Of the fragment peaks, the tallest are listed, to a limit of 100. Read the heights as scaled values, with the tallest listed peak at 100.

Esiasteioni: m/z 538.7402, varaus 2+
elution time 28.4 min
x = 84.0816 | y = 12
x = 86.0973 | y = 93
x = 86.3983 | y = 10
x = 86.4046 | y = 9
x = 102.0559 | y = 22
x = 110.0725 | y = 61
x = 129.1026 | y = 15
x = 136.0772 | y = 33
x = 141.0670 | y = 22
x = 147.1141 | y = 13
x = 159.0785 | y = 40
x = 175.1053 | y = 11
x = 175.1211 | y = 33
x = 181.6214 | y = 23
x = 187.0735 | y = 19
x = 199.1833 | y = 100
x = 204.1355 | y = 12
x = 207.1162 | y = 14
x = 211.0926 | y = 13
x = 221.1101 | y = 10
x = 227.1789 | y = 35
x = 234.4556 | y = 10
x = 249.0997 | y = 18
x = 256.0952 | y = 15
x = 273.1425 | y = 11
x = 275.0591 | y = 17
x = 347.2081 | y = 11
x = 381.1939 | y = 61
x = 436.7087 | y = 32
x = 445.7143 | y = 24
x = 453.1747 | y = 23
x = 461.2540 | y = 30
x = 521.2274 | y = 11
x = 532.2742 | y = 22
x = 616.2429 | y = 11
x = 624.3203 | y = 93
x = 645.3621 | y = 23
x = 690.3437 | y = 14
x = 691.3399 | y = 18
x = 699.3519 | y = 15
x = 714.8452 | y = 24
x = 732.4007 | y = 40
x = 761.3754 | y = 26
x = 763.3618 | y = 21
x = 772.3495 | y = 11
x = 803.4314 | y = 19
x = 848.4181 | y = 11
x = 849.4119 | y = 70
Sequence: GEEHYNTAR (99%)
Modifications: none
Formula: C44H65N15O17
Bonds covered: 6 of 8
Neutral mass: 1075.466 Da
Termini: one end was not made by the enzyme
Residues whose order the peaks leave open: G1-E2, T7-A8
Annotation: immonium E 102.0559 | immonium H 110.0725 | immonium Y 136.0772 | a2 159.0785 | y1 175.1211 | b2 187.0735 | y3 347.2081 | y6²⁺ 381.1939 | y7-H2O²⁺ 436.7087 | y7²⁺ 445.7143 | b4 453.1747 | y4 461.2540 | b5 616.2429 | y5 624.3203 | y6 761.3754

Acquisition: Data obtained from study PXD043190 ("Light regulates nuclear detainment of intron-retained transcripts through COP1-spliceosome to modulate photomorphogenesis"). The biological source of the sample is Arabidopsis thaliana. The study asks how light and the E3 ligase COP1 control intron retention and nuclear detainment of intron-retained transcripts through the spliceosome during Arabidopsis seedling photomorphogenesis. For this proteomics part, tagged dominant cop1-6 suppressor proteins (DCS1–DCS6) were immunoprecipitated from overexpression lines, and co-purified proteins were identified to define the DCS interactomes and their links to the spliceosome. Conditions of this sample: genotype: DCS2 overexpression (YFP tag); treatment: immunoprecipitation bait DCS2 (YFP tag). Proteins were subjected to digestion with trypsin. Spectra from Orbitrap Fusion, fragmentation method HCD.